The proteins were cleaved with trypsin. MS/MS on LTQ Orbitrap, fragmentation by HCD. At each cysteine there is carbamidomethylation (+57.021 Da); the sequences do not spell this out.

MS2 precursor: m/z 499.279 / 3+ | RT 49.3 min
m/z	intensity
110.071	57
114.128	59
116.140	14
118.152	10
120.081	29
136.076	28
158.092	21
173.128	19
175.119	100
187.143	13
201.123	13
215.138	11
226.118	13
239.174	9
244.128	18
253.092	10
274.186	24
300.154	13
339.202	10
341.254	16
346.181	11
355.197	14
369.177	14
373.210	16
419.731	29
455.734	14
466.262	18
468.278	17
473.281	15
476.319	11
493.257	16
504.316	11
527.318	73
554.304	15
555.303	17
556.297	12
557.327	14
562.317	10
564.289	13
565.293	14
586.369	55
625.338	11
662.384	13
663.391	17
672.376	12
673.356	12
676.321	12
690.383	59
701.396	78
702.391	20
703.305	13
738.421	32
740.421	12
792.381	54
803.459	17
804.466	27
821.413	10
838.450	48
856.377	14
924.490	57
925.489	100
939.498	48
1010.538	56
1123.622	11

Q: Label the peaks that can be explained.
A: 175.12 (y1) | 274.19 (y2) | 473.28 (y4) | 586.37 (y5) | 701.40 (y6) | 838.45 (y7) | 419.73 (y7 2+) | 939.50 (y8) | 1010.54 (y9) | 1123.62 (y10) | 562.32 (y10 2+) | 201.12 (b2) | 373.21 (b4) | 557.33 (b6) | 455.73 (b9 2+) | 158.09 (y1-NH3) | 821.41 (y7-NH3) | 355.20 (b4-H2O) | 468.28 (b5-H2O) | 173.13 (a2) | 187.14 (int. TI-CO) | 215.14 (int. TI) | 226.12 (int. AAT-H2O) | 244.13 (int. AAT) | 253.09 (int. HD) | 110.07 (imm. H)

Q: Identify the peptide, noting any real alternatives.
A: [Dimethyl]-TAATIATHDLQAVR
Probability correct: 0.90